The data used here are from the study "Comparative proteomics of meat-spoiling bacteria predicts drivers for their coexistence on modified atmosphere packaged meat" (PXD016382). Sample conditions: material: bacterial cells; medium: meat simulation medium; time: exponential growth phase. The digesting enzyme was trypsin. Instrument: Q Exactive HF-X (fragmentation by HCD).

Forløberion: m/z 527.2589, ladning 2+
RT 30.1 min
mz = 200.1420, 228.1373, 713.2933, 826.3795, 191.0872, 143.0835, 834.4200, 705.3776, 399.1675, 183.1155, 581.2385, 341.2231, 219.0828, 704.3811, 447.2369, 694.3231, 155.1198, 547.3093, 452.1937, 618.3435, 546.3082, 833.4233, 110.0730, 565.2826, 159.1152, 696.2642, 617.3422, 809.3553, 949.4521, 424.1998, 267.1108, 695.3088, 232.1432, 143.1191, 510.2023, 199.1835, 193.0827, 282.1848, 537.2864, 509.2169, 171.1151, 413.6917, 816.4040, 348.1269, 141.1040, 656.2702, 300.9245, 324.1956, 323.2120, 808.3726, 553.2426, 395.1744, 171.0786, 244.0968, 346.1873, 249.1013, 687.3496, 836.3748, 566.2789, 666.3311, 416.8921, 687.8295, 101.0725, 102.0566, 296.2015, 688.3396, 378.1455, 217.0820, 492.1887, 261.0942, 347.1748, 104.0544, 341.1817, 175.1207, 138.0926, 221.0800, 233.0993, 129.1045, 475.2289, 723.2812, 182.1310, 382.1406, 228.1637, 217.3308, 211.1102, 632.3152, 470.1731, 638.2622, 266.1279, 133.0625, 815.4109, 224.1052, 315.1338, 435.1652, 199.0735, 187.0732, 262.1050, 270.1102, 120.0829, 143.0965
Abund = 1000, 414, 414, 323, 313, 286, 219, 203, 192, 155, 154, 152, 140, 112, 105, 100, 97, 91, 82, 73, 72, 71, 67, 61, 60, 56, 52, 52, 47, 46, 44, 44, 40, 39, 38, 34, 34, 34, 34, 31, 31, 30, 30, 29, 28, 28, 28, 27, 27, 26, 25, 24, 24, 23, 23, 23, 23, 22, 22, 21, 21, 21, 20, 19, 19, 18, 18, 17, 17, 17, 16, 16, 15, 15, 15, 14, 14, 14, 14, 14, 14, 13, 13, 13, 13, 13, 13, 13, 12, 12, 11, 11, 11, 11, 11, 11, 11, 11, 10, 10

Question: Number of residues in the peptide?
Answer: Residue count: 9.

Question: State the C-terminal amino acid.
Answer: Asparagine (N)

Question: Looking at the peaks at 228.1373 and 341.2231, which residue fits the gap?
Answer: The observed gap, 113.0858, agrees with the residue mass of leucine or isoleucine (L/I), 113.0841.

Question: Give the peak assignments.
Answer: y1 133.0625 | y2 262.1050 | y3 399.1675 | y5 656.2702 | y6 713.2933 | y7 826.3795 | y7²⁺ 413.6917 | b2 228.1373 | b3 341.2231 | y2-H2O 244.0968 | y3-NH3 382.1406 | y4-H2O 509.2169 | y4-NH3 510.2023 | y5-H2O 638.2622 | y6-NH3 696.2642 | y7-H2O 808.3726 | y7-NH3 809.3553 | b2-NH3 211.1102 | b3-H2O 323.2120 | b3-NH3 324.1956 | a2 200.1420 | internal IG-CO 143.1191 | internal IG 171.1151 | internal GE 187.0732 | internal HE-H2O 249.1013 | internal QH 266.1279 | internal HE 267.1108 | internal GEQ 315.1338 | internal EQH 395.1744 | internal GEQH 452.1937 | imm(Q) 101.0725 | imm(E) 102.0566 | imm(H) 110.0730

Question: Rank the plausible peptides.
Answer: NLIGEQHEN [very strong]
Probably co-isolated: SMESAVTNGR, charge 2, m/z 526.25; its peaks: y1 175.1207 | b2 219.0828 | y2 232.1432 | y3 346.1873 | b3 348.1269 | y4 447.2369 | y5 546.3082 | y6 617.3422 | y7 704.3811 | y8 833.4233